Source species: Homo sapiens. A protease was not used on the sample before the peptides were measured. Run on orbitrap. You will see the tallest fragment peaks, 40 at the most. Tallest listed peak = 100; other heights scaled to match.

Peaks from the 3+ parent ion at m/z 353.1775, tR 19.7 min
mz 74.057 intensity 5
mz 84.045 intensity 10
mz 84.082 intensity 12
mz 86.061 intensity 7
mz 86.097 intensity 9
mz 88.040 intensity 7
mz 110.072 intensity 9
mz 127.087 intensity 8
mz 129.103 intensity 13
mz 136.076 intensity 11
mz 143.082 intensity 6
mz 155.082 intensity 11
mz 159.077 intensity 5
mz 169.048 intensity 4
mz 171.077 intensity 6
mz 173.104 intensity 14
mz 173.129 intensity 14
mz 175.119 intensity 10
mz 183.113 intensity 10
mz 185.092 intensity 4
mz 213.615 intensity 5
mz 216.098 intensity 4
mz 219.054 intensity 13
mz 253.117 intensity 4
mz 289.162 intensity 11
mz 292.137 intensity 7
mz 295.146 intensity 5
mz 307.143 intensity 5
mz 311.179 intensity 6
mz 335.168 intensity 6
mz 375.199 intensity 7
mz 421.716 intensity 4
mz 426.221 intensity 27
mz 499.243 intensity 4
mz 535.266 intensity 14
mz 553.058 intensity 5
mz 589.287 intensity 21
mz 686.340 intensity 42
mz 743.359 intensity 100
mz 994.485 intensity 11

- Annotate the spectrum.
  175.119 [y1 +R] | 289.162 [y2 +N] | 426.221 [y3 +H] | 213.615 [y3^2] | 589.287 [y4 +Y] | 295.146 [y4^2] | 686.340 [y5 +P] | 743.359 [y6 +G] | 421.716 [y7^2 +V] | 216.098 [b2 +NT] | 127.087 [internal GP-CO] | 155.082 [internal GP] | 110.072 [immonium H] | 136.076 [immonium Y]

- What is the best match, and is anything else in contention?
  {"NTVGPYHNR": "99%"}

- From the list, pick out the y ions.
  y1, y2, y3, y4, y5, y6 and y7.

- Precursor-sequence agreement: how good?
  Theory gives m/z 353.1773; the error is then +0.5 ppm.

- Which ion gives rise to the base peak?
  m/z 743.359 is y6: the last 6 residues (GPYHNR), charge 1+.

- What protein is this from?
  Transmembrane 9 superfamily member 3 (TM9SF3, Q9HD45), residues 46 to 54.